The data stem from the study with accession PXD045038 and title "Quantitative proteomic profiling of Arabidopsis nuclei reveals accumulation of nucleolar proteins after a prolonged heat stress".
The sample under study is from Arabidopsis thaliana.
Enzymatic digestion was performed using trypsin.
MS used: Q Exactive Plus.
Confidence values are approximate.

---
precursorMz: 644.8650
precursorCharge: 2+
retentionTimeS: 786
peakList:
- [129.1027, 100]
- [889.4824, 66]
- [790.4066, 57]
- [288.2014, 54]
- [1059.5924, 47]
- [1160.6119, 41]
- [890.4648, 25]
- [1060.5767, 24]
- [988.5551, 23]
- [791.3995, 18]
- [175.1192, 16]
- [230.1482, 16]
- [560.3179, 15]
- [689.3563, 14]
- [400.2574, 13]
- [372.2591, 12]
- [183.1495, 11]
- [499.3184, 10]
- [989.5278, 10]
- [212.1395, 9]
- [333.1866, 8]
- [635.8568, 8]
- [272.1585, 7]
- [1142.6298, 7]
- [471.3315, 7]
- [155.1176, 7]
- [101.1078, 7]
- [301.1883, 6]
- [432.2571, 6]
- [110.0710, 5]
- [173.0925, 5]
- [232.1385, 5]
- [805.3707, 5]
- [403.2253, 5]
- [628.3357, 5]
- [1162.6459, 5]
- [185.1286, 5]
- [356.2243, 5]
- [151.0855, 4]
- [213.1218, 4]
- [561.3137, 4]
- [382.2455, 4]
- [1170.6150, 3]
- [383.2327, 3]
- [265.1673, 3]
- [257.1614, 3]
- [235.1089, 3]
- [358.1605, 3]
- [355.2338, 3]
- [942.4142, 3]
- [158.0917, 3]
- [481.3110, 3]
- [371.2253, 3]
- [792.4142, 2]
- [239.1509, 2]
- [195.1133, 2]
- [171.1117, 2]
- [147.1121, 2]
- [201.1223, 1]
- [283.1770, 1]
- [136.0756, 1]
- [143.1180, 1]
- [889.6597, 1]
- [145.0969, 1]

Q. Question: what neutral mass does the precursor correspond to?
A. 1287.715 Da, obtained as 2 × (m/z − 1.00728).

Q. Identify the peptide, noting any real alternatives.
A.
  KTAVVTEQVTGR (confident)

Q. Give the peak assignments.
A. [(889.4824, "y8"), (790.4066, "y7"), (1059.5924, "y10"), (1160.6119, "y11"), (988.5551, "y9"), (175.1192, "y1"), (230.1482, "b2"), (560.3179, "y5"), (689.3563, "y6"), (400.2574, "b4"), (372.2591, "a4"), (499.3184, "b5"), (212.1395, "b2-H2O"), (333.1866, "y3"), (635.8568, "prec-H2O++"), (272.1585, "internal TAV"), (1142.6298, "y11-H2O"), (471.3315, "a5"), (101.1078, "a1"), (301.1883, "b3"), (432.2571, "y4"), (173.0925, "internal TA"), (232.1385, "y2"), (213.1218, "b2-NH3"), (382.2455, "b4-H2O"), (383.2327, "b4-NH3"), (158.0917, "y1-NH3"), (481.3110, "b5-H2O"), (171.1117, "internal AV"), (201.1223, "internal VT"), (283.1770, "b3-H2O"), (143.1180, "internal AV-CO"), (145.0969, "internal TA-CO")]

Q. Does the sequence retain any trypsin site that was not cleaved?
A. Number missed: 1, directly after K1.

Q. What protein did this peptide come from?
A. Aldose 1-epimerase (T23J7.130, Q9STT3), residues 273 to 284.

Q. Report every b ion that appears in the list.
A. b2, b3, b4 and b5.